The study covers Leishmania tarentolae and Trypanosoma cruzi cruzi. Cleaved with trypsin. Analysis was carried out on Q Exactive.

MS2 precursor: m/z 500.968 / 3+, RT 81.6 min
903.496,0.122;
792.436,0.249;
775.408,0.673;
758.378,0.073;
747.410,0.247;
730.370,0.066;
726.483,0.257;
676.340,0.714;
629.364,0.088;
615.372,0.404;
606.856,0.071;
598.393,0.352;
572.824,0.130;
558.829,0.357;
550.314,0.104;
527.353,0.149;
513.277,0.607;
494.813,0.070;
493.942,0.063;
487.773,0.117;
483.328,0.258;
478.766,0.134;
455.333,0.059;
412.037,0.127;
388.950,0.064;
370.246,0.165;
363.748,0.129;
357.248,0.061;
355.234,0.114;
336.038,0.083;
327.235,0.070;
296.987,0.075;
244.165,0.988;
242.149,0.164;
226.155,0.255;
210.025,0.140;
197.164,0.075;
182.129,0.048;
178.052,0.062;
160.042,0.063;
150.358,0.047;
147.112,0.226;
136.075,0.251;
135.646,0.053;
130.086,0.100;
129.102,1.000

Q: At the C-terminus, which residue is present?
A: Lysine (K)

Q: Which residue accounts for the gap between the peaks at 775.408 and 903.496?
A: The difference is 128.088, which corresponds to lysine (K), residue mass 128.095.

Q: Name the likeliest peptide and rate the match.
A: QRLDYVKAGLLPK
How sure: 99%

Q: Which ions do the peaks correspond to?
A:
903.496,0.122 b7;
792.436,0.249 n/a;
775.408,0.673 b6;
758.378,0.073 b6-NH3;
747.410,0.247 a6;
730.370,0.066 n/a;
726.483,0.257 y7;
676.340,0.714 b5;
629.364,0.088 b11 2+;
615.372,0.404 n/a;
606.856,0.071 n/a;
598.393,0.352 y6;
572.824,0.130 b10 2+;
558.829,0.357 n/a;
550.314,0.104 n/a;
527.353,0.149 y5;
513.277,0.607 b4;
494.813,0.070 y9 2+;
493.942,0.063 n/a;
487.773,0.117 b8 2+;
483.328,0.258 n/a;
478.766,0.134 b8-H2O 2+;
455.333,0.059 n/a;
412.037,0.127 n/a;
388.950,0.064 n/a;
370.246,0.165 internal-KAGL;
363.748,0.129 y7 2+;
357.248,0.061 y3;
355.234,0.114 y7-NH3 2+;
336.038,0.083 n/a;
327.235,0.070 n/a;
296.987,0.075 n/a;
244.165,0.988 y2;
242.149,0.164 internal-AGL;
226.155,0.255 y2-H2O;
210.025,0.140 n/a;
197.164,0.075 n/a;
182.129,0.048 n/a;
178.052,0.062 n/a;
160.042,0.063 n/a;
150.358,0.047 n/a;
147.112,0.226 y1;
136.075,0.251 immonium Y;
135.646,0.053 n/a;
130.086,0.100 y1-NH3;
129.102,1.000 y1-H2O

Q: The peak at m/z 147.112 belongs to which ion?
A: For m/z 147.112, the assignment is y1: the last residue (K), charge 1+.